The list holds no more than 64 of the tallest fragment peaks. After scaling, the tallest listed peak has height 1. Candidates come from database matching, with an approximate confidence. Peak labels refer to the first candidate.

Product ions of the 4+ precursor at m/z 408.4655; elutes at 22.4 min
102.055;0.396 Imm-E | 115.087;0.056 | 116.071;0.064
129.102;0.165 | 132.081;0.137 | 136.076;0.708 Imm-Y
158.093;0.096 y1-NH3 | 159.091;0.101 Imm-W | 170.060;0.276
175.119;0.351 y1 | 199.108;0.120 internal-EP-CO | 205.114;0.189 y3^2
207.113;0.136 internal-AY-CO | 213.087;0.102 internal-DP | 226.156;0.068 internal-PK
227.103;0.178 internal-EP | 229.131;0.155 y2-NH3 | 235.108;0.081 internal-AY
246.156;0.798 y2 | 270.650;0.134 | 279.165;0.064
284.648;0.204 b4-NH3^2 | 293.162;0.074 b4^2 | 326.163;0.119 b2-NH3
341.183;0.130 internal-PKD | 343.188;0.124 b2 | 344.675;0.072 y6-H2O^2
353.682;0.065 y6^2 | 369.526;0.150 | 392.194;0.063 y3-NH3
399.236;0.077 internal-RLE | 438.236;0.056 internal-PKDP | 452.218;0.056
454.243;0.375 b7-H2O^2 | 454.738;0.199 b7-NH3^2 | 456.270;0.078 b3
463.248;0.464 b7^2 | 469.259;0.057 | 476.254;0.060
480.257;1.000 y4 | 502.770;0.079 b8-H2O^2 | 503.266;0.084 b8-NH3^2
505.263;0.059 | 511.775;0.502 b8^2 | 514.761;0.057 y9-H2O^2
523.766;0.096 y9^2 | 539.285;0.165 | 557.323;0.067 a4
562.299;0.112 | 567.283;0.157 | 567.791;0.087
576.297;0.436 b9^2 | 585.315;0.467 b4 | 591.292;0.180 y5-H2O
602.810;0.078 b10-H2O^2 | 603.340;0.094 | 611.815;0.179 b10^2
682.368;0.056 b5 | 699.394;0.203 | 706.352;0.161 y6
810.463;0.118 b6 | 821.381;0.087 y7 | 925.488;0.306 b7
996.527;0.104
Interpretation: WRLEPKDPEAYAR
Estimated probability: 0.99
Calculated mass: 1629.8263 Da
Mass error: +4.0 ppm
Explained intensity: 81%
Bonds covered: 11 of 12
Precursor neutral mass: 1629.833 Da
Residues whose order the peaks leave open: W1-R2

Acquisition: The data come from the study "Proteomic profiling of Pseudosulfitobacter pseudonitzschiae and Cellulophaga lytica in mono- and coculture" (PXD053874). The study covers Cellulophaga lytica and Pseudosulfitobacter pseudonitzschiae. Sample conditions: material: cells from agar colonies; medium: RMAR agar (1.2% agar). Proteins were subjected to digestion with trypsin. Spectra from Orbitrap Exploris 480, fragmentation method HCD.